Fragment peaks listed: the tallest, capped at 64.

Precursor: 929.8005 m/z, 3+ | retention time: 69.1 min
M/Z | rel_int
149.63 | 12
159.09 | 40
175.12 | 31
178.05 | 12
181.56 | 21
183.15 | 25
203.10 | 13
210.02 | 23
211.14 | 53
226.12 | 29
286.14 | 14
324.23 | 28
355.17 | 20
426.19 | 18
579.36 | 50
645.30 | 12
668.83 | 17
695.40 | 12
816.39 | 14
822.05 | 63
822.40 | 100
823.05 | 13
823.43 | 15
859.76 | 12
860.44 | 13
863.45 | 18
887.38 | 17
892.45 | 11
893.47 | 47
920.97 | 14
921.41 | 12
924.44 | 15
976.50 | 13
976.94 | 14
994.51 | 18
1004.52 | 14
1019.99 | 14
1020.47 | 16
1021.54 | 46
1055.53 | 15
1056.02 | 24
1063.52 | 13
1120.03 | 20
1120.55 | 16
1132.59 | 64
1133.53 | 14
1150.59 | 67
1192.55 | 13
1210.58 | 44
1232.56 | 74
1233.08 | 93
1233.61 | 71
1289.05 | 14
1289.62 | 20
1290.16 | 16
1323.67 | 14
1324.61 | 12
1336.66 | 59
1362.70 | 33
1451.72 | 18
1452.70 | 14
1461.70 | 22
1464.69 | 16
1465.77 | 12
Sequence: LPLPQEAGGMSELQWEQAQDYLKR 98%
Elemental formula: C123H191N33O39S
Calculated monoisotopic mass: 2786.3698 Da
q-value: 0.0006
Protein: Matrilysin (MMP7, P09237)
Position in protein: 18-41
Observed mass: 2786.380 Da
Ions assigned:
y1	175.12
y4	579.36
y8	1021.54
y9	1150.59
y10	1336.66
y10^2+	668.83
y17^2+	1019.99
y19^2+	1120.03
y21^3+	822.05
b2	211.14
b3	324.23
b10	994.51
b12	1210.58
b13	1323.67
b14	1451.72
y8-NH3	1004.52
y9-H2O	1132.59
b10-H2O	976.50
b11-H2O	1063.52
a2	183.15
int. PQ	226.12
W immonium	159.09

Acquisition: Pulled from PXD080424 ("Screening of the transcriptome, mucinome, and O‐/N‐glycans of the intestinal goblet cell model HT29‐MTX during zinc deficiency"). The origin of the sample is Homo sapiens. Cleaved with trypsin. Fragmentation was carried out by HCD, with Orbitrap Eclipse as the instrument.